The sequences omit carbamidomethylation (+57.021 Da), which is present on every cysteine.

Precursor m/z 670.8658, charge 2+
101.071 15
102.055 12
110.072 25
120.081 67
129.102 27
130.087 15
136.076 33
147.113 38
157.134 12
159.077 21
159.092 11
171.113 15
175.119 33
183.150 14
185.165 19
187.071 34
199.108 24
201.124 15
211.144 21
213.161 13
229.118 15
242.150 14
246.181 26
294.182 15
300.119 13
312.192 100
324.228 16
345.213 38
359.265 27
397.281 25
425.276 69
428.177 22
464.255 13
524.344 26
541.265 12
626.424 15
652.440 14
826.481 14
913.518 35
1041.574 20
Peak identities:
y1+: 175.119
y6+: 826.481
y7+: 913.518
y8+: 1041.574
b2+: 187.071
a2+: 159.077
Imm-Q: 101.071
Imm-Y: 136.076
Peptide call: DALQSYIVLYR, 99%
Modified residues: none | Monoisotopic mass: 1339.7136 Da | Precursor error: +2.6 ppm | Bond coverage: 5 of 10 | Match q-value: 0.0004 | Protein's organism: Caenorhabditis elegans | Observed mass: 1339.717 Da | Residues the ladder does not order: D1-A2, Y6-Y10

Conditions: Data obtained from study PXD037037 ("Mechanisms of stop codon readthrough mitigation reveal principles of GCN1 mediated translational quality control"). The study covers Caenorhabditis elegans and Homo sapiens. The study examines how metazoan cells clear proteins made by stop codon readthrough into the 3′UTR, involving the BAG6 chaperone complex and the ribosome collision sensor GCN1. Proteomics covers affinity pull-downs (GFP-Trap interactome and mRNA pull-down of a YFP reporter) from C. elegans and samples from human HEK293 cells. The digesting enzyme was trypsin. Measured on Q Exactive HF (HCD).